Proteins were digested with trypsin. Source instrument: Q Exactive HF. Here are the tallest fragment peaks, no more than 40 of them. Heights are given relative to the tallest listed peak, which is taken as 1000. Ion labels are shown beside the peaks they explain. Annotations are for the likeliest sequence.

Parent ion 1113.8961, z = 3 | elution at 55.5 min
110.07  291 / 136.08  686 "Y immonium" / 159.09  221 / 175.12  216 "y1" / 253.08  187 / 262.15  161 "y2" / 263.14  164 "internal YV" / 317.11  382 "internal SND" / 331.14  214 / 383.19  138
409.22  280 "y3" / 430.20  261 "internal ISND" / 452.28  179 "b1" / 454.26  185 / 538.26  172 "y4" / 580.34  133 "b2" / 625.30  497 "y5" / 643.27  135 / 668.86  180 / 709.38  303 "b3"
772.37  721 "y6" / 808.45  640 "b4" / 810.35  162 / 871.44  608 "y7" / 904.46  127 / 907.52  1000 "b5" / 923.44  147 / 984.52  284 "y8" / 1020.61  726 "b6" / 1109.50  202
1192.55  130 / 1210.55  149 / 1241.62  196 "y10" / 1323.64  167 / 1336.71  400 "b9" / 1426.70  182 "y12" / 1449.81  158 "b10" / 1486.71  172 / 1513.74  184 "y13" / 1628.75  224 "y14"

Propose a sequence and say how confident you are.
1) [+304.2054]-FQEVVISNDIYVDSGQQEIVFSEFSR (prob. 99%)

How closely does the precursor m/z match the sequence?
Calculated m/z 1113.8944 implies an error of +1.5 ppm.

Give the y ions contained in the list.
y1, y2, y3, y4, y5, y6, y7, y8, y10, y12, y13 and y14.

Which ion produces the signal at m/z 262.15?
It is y2 at m/z 262.15: the last 2 residues (SR), charge 1+.

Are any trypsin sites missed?
None present.